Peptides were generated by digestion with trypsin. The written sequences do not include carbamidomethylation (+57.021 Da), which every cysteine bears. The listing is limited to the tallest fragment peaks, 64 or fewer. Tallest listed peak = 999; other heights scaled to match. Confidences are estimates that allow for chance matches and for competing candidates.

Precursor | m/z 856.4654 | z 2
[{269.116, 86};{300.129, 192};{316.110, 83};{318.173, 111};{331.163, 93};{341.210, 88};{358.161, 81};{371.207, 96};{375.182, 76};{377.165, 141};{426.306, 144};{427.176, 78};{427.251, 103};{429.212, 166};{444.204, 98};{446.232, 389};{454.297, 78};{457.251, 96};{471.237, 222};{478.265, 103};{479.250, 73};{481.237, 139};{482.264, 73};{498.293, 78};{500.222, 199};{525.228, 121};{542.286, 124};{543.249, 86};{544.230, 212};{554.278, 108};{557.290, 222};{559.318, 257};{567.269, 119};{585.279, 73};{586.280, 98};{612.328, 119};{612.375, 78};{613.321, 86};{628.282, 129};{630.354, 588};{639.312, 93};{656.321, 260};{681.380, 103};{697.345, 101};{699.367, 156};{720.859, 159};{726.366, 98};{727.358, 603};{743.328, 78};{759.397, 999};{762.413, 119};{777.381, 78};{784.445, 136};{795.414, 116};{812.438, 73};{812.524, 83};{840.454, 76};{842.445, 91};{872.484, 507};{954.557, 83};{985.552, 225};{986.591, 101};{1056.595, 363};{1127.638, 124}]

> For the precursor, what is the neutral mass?
Evaluating 2 × (m/z − 1.00728) gives 1710.916 Da.

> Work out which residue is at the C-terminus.
The residue is lysine (K).

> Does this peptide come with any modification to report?
No, none.

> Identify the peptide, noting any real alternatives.
* GGIIDEAALIEALQNGK (99%)

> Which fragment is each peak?
759.397 y7, 727.358 b8, 630.354 y6, 872.484 y8, 446.232 y4, 1056.595 y10, 656.321 b7, 559.318 y5, 985.552 y9, 557.290 a6, 300.129 QNG internal, 429.212 y4-17, 699.367 a8, 542.286 y5-17, 1127.638 y11, 567.269 b6-18, 318.173 y3, 427.251 ALIE internal, 341.210 b4, 613.321 y6-17, 316.110 DEA internal, 358.161 IDE internal, 840.454 b9, 585.279 b6

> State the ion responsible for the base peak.
m/z: 759.397 | Ion: y7 | Description: the last 7 residues (EALQNGK), charge 1+

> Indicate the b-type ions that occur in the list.
b4, b6, b7, b8 and b9.